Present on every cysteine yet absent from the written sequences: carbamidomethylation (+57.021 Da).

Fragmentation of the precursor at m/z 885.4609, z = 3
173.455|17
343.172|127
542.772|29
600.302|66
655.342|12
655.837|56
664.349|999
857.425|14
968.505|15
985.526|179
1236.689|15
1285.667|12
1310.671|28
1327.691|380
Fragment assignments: nothing assigned
Proposed peptide: no reliable match
Observed mass: 2653.361 Da

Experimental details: In terms of species, the sample is from Homo sapiens. The sample: strain: HEK293T; material: cells; extract: FLAG pull-down of PP7-tagged RNA. The peptides come from proteins digested with trypsin. Recorded with HCD fragmentation (instrument: Orbitrap Fusion).